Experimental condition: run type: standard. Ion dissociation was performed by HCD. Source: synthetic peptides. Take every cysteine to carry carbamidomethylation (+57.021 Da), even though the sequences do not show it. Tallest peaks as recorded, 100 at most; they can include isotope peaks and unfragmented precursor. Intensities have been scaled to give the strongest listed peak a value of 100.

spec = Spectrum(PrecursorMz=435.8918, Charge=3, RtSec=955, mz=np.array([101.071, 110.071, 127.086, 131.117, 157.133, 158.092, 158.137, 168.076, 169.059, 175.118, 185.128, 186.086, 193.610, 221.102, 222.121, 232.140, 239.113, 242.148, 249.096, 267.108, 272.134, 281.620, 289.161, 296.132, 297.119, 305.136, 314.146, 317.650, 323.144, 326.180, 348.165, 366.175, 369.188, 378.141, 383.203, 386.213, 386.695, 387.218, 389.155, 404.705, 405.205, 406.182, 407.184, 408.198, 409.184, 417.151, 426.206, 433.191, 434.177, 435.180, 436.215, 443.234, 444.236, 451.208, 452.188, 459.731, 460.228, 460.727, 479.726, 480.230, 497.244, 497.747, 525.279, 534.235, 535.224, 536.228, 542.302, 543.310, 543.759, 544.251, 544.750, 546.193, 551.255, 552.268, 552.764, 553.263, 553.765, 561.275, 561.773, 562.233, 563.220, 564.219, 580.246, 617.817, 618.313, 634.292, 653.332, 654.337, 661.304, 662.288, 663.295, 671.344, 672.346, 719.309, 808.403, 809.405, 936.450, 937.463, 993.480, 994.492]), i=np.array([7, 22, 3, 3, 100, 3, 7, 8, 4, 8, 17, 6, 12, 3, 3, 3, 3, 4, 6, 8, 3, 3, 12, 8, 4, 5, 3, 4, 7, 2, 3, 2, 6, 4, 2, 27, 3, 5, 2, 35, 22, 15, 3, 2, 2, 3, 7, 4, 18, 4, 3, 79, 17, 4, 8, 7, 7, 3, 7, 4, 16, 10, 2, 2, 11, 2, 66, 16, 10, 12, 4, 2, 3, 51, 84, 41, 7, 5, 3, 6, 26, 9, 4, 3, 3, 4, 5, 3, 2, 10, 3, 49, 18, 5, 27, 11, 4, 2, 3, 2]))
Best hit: ALQGQHEVGPGGR, probability 99%
Modifications: none
Formula: C54H88N20O18
Precursor error: -3.8 ppm
Backbone bonds with an ion: 11 of 12
Order not shown by the fragments: G4-Q5
Annotated peaks:
157.133 a(2)
552.764 y(11)-NH3^2
443.234 y(5)
542.302 y(6)
552.268 y(11)-H2O^2
671.344 y(7)
553.263 y(11)-NH3^2 M+1
404.705 y(8)^2
386.213 y(4)
808.403 y(8)
110.071 imm(H)
405.205 y(8)^2 M+1
672.346 y(7) M+1
185.128 b(2)
444.236 y(5) M+1
543.310 y(6) M+1
497.244 y(10)^2
289.161 y(3)
193.610 y(4)^2
809.405 y(8) M+1
497.747 y(10)^2 M+1
267.108 internal-HE
452.188 internal-GQHE
175.118 y(1)
158.137 a(2) M+1
426.206 y(5)-NH3
459.731 y(9)-H2O^2
101.071 imm(Q)
323.144 internal-GQH
553.765 y(11)-NH3^2 M+2
186.086 internal-QG
249.096 internal-HE-H2O
369.188 y(4)-NH3
653.332 y(7)-H2O
387.218 y(4) M+1
561.275 y(11)^2
242.148 internal-LQ
222.121 y(5)^2
993.480 y(10)
654.337 y(7)-H2O M+1
232.140 y(2)
314.146 internal-QGQ
158.092 y(1)-NH3
348.165 internal-HEV-H2O
239.113 internal-HE-CO
272.134 y(3)-NH3
617.817 y(12)^2
561.773 y(11)^2 M+1
366.175 internal-HEV
525.279 y(6)-NH3